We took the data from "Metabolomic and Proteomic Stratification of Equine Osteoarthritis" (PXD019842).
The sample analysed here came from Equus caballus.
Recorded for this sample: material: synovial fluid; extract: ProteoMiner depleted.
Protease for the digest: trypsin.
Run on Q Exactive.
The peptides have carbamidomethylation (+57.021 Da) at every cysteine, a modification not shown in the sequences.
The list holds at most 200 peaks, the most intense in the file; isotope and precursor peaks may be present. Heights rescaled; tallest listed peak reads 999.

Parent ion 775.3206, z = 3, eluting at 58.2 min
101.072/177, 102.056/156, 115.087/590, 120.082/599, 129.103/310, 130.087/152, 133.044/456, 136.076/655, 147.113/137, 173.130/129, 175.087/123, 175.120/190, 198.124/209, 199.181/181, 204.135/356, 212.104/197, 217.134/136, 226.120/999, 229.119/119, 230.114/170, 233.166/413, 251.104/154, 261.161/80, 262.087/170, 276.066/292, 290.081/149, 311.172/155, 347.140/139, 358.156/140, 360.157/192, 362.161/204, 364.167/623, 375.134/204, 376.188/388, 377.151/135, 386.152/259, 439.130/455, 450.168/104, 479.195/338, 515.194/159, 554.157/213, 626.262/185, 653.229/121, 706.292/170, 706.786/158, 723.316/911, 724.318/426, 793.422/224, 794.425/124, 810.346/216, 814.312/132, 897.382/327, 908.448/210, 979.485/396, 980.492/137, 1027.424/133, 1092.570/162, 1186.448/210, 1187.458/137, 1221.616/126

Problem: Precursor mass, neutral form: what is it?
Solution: 2322.940 Da, which is the difference m/z − 1.00728 multiplied by 3.

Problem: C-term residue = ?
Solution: Lysine, written K.

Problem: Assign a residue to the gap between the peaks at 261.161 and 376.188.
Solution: That is a gap of 115.027, so it matches aspartate (D) (residue mass 115.027).

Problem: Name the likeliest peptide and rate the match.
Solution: {"LFDYCDVPQCESSPFDCGK": "99%"}

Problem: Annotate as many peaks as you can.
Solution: 147.113 [y1], 204.135 [y2], 364.167 [y3], 479.195 [y4], 626.262 [y5], 723.316 [y6], 362.161 [y6^2+], 810.346 [y7], 897.382 [y8], 1186.448 [y10], 706.292 [y12^2+], 261.161 [b2], 376.188 [b3], 814.312 [b6], 129.103 [y1-H2O], 130.087 [y1-NH3], 347.140 [y3-NH3], 233.166 [a2], 198.124 [internal-PQ-CO], 226.120 [internal-PQ], 262.087 [internal-CE-CO], 276.066 [internal-CD], 290.081 [internal-CE], 360.157 [internal-PFD], 375.134 [internal-CDV], 386.152 [internal-PQC], 439.130 [internal-DYC], 515.194 [internal-PQCE], 554.157 [internal-DYCD], 101.072 [immonium Q], 102.056 [immonium E], 120.082 [immonium F], 133.044 [immonium C(cam)], 136.076 [immonium Y], 724.318 [y6 iso1], 1187.458 [y10 iso1]

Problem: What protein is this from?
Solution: Plasminogen (PLG, P80010), residues 79 to 97.